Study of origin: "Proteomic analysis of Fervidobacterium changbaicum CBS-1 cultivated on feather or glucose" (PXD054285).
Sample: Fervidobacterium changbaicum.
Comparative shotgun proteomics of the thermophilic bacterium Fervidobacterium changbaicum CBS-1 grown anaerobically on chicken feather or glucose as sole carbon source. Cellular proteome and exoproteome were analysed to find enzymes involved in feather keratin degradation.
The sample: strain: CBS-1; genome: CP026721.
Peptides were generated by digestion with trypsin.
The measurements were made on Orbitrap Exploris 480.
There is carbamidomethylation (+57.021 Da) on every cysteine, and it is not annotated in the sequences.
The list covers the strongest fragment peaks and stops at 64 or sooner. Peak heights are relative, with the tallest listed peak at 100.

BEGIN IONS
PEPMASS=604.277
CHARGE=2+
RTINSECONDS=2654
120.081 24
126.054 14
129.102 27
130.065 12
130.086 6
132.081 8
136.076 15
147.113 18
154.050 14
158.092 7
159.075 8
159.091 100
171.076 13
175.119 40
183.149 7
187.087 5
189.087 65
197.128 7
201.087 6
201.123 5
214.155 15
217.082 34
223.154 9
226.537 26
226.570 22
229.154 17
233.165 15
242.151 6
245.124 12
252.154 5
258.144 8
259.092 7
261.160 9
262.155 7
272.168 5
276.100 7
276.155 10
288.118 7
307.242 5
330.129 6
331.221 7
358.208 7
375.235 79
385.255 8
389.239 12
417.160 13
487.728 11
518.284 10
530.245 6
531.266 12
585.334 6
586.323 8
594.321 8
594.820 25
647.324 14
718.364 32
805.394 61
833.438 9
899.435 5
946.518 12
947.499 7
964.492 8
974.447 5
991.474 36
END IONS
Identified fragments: 147.113 is y1 +K | 276.155 is y2 +E | 389.239 is y3 +I | 518.284 is y4 +E | 647.324 is y5 +E | 718.364 is y6 +A | 805.394 is y7 +S | 991.474 is y8 +W | 217.082 is b2 +SE | 129.102 is y1-H2O | 130.086 is y1-NH3 | 258.144 is y2-H2O | 974.447 is y8-NH3 | 487.728 is y8-NH3++ | 189.087 is a2 | 159.075 is int SA | 201.087 is int AE | 259.092 is int EE | 288.118 is int SAE | 330.129 is int AEE | 417.160 is int SAEE | 159.091 is immonium W
Best match: SEWSAEEIEK (99%)
Chemical formula: C52H78N12O21
Calculated mass: 1206.5404 Da
Intensity explained: 48%
Backbone bonds with an ion: 8 of 9
Protein match: Aldo/keto reductase (CBS1_02535, A0ABX5QQV1)
Residues: 150-159
Species: Fervidobacterium changbaicum
Neutral mass: 1206.539 Da
Termini: one end was not made by the enzyme